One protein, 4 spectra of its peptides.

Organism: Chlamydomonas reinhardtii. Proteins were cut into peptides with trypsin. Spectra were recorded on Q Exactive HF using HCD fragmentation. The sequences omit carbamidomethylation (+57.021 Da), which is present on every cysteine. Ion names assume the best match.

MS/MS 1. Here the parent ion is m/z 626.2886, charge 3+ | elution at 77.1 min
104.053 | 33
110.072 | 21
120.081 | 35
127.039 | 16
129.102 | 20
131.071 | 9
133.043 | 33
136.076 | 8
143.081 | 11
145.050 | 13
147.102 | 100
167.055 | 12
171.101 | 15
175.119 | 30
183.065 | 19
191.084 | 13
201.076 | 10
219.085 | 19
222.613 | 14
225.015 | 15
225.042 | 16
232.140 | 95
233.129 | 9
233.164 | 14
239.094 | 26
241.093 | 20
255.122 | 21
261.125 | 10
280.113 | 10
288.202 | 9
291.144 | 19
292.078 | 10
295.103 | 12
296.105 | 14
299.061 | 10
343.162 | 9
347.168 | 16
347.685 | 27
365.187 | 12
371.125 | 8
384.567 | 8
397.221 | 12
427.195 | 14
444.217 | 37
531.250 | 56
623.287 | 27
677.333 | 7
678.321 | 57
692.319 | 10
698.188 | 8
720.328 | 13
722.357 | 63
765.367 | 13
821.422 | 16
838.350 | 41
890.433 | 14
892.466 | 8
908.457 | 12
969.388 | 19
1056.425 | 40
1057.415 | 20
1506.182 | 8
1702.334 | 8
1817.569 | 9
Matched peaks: y1 +R (175.119), y2 +G (232.140), y3 +D (347.168), y4 +P (444.217), y4^2+ (222.613), y5 +S (531.250), y6 +F (678.321), y7 +C (838.350), y8 +M (969.388), y9 +S (1056.425), b4 (365.187), b6^2+ +SG (255.122), b7 +N (623.287), b8 +V (722.357), b9 +V (821.422), b10 +S (908.457), y4-NH3 (427.195), b10-H2O (890.433), int. MC (292.078), imm. M (104.053), imm. H (110.072), imm. F (120.081), imm. C(cam) (133.043)
Assignment: LGGHSGNVVSMCFSPDGR
ID confidence: firm

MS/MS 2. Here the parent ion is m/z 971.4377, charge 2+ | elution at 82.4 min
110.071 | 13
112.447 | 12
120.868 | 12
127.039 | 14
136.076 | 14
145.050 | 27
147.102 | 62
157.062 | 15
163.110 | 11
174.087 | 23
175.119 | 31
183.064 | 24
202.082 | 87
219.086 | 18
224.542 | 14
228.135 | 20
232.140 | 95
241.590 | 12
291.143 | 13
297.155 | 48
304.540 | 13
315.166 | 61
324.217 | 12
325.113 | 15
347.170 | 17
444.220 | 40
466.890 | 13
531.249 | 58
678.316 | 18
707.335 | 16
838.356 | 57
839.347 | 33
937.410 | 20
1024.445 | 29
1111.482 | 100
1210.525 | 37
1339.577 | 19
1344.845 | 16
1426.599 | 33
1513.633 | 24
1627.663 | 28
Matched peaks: y1 +R (175.119), y2 +G (232.140), y3 +D (347.170), y4 +P (444.220), y5 +S (531.249), y6 +F (678.316), y7 +C (838.356), y8 +V (937.410), y9 +S (1024.445), y10 +S (1111.482), y12 +EV (1339.577), y13 +S (1426.599), y14 +S (1513.633), b2 +NS (202.082), b3 +I (315.166), b3-H2O (297.155), a2 (174.087), int. IN (228.135)
Assignment: NSINSSEVSSVCFSPDGR
ID confidence: firm

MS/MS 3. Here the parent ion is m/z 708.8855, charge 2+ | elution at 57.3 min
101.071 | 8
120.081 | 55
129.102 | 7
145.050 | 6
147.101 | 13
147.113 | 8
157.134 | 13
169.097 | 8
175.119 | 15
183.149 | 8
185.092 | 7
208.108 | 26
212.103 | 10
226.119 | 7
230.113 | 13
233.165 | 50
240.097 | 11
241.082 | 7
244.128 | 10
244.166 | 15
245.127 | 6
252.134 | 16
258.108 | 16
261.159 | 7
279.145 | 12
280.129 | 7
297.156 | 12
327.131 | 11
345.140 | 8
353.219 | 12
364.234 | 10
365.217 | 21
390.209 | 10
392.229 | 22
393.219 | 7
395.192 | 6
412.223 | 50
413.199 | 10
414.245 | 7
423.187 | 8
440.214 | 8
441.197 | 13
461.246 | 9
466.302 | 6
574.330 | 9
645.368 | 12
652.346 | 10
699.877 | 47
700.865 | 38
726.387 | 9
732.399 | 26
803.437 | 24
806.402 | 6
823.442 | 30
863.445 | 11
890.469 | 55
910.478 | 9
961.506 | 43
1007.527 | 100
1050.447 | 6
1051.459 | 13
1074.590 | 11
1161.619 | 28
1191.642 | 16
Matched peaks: y1 +R (175.119), y4 +PAA (414.245), y7 +PSQ (726.387), y8 +P (823.442), y8^2+ (412.223), y9 +S (910.478), y10 +P (1007.527), y12 +AL (1191.642), b2 +QP (226.119), b3 +A (297.156), b2-H2O (208.108), b3-H2O (279.145), b3-NH3 (280.129), b4-H2O (392.229), a1 (101.071), parent-H2O^2+ (699.877)
Assignment: QPALPSPPSQPAAR
ID confidence: firm
Another precursor seems to contribute: QESLASASALAGASR (2+), giving b2 (258.108), b3 (345.140), y4 (390.209), y5 (461.246), y6 (574.330), y7 (645.368), y8 (732.399), y9 (803.437), y10 (890.469), y11 (961.506), y12 (1074.590), y13 (1161.619)

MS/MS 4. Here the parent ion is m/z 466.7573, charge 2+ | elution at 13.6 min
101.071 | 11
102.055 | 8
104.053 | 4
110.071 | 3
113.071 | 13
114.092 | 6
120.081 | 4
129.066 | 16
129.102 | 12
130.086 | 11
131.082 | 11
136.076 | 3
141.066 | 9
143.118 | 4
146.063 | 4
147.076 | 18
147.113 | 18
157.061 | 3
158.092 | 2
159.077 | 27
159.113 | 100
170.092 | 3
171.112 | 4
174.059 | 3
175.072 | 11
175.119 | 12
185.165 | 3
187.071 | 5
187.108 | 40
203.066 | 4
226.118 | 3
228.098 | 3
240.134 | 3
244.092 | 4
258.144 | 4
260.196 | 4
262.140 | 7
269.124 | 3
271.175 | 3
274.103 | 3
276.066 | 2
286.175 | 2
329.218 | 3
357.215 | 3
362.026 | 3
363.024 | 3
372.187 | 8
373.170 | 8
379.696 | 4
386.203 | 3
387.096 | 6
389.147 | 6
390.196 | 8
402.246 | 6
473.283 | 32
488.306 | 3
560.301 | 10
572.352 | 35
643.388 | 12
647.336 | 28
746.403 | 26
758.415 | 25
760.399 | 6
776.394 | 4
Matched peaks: y1 +K (147.113), y2 +D (262.140), y3 +Q (390.196), y5 +GI (560.301), y6 +S (647.336), y7 +V (746.403), b2 +SV (187.108), b3 +V (286.175), y1-H2O (129.102), y1-NH3 (130.086), y3-H2O (372.187), y3-NH3 (373.170), a2 (159.113), int. GI-CO (143.118), int. GI (171.112), int. SGI-H2O (240.134), int. QD (244.092), int. SGI (258.144), int. VSGI (357.215), int. SGIQ (386.203), imm. Q (101.071)
Assignment: SVVSGIQDK
ID confidence: firm

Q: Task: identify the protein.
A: Uncharacterized protein (CHLRE_08g364000v5, A0A2K3DGQ3).